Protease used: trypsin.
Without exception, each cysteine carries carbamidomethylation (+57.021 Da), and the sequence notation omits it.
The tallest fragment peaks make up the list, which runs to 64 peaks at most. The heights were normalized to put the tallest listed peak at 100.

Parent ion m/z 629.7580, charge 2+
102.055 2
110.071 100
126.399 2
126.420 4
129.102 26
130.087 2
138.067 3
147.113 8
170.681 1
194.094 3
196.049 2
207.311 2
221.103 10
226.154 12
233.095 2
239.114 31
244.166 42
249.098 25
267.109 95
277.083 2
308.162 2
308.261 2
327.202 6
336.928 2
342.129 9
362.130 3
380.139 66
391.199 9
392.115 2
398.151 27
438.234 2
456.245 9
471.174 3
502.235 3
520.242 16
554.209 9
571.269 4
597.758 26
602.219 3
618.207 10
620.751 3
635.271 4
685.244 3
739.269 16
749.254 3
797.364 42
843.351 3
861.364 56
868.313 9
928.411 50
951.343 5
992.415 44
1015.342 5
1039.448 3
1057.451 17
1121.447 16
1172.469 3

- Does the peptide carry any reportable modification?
  Yes, the peptide has oxidation on M8.

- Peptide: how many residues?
  10 residues long.

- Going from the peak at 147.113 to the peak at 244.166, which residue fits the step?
  The match is proline (P): gap 97.053, residue mass 97.053.

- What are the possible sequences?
  HEMPEDEM[+15.9949]PK - very strong

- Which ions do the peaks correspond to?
  102.055: imm E; 110.071: imm H; 129.102: y1-H2O; 130.087: y1-NH3; 147.113: y1; 226.154: y2-H2O; 239.114: a2; 244.166: y2; 249.098: b2-H2O; 267.109: b2; 277.083: int. EM[+15.9949]; 327.202: y3-CH4SO; 342.129: int. PED; 380.139: b3-H2O; 391.199: y3; 392.115: int. DEM[+15.9949]; 398.151: b3; 456.245: y4-CH4SO; 471.174: int. PEDE; 502.235: y4-H2O; 520.242: y4; 571.269: y5-CH4SO; 597.758: parent-CH4SO++; 618.207: int. PEDEM[+15.9949]; 620.751: parent-H2O++; 635.271: y5; 739.269: b6; 797.364: y7-CH4SO; 843.351: y7-H2O; 861.364: y7; 868.313: b7; 928.411: y8-CH4SO; 992.415: y8; 1015.342: b8; 1057.451: y9-CH4SO; 1121.447: y9

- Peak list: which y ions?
  y1, y2, y3, y4, y5, y7, y8 and y9.

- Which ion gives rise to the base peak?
  m/z 110.071 is due to imm H, that is, the immonium ion of histidine.